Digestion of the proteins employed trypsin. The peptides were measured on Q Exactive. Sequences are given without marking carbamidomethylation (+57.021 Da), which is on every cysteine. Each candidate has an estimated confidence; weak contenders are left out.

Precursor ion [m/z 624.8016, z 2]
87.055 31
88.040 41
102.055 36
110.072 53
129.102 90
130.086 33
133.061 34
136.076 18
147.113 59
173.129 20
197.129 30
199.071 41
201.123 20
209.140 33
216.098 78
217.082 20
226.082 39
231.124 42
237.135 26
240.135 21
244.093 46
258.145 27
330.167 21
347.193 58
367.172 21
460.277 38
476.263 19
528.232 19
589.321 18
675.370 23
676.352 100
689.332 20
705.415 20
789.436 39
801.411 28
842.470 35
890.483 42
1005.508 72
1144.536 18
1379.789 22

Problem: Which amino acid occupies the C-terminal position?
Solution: K, lysine.

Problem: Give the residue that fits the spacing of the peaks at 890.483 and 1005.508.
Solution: The two peaks differ by 115.025; this matches aspartate (D), residue mass 115.027.

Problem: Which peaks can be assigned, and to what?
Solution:
y1: 147.113
y3: 347.193
y4: 460.277
y5: 589.321
y6: 676.352
y7: 789.436
y8: 890.483
y9: 1005.508
b2: 244.093
y1-H2O: 129.102
y1-NH3: 130.086
y2-H2O: 258.145
y3-NH3: 330.167
b2-H2O: 226.082
a1: 87.055
a2: 216.098
LS-CO internal: 173.129
DT-H2O internal: 199.071
LS internal: 201.123
DT internal: 217.082
imm(D): 88.040
imm(E): 102.055

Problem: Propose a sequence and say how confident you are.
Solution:
#1 NEDTLSQ[+0.9840]IAEK	secure

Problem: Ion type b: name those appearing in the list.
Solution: b2.

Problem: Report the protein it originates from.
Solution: LysM domain protein (FUT82_15720, A0A0B7H2T3, Treponema phagedenis), residues 75 to 85.